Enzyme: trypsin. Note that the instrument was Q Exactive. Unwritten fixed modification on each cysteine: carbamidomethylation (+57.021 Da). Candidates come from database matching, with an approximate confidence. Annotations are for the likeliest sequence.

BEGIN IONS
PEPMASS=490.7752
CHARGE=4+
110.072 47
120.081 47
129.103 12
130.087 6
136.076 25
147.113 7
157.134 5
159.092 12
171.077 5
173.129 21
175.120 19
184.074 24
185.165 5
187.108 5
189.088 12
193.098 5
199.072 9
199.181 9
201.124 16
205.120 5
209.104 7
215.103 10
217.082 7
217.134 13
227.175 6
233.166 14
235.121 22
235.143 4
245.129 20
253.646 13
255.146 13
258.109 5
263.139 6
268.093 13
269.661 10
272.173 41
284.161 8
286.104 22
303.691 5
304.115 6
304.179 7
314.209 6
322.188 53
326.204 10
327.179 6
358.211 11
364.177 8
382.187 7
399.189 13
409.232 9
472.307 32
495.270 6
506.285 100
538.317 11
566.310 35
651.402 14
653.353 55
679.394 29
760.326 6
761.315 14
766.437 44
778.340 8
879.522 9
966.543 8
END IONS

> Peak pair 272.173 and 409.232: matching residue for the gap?
The gap equals 137.059 and corresponds to histidine (H), which has a residue mass of 137.059.

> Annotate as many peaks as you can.
y1 +R (175.120), y2 +P (272.173), y3 +H (409.232), y3++ (205.120), y4 +P (506.285), y4++ (253.646), y5 +F (653.353), y5++ (327.179), y6 +L (766.437), y7 +L (879.522), b3 +LAH (322.188), b5 +PF (566.310), b6 +I (679.394), y2-NH3 (255.146), b3-H2O (304.179), a2 (157.134), a5 (538.317), a6 (651.402), internal TS-H2O (171.077), internal SL-CO (173.129), internal VD-CO (187.108), internal TS (189.088), internal DT-H2O (199.072), internal LL-CO (199.181), internal SL (201.124), internal AH (209.104), internal VD (215.103), internal DT (217.082), internal PF-CO (217.134), internal LL (227.175), internal HP (235.121), internal PF (245.129), internal DTS-H2O (286.104), internal DTS (304.115), internal SLL (314.209), internal PFI (358.211), internal HPF (382.187), internal HPFI (495.270), immonium H (110.072), immonium F (120.081)

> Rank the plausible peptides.
LAHPFIVDTSLLFPHPR, probability 99%

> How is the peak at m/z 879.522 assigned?
The signal at m/z 879.522 is annotated y7: the last 7 residues (LLFPHPR), charge 1+.

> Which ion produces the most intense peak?
Peak m/z 506.285 -> y4: the last 4 residues (PHPR), charge 1+.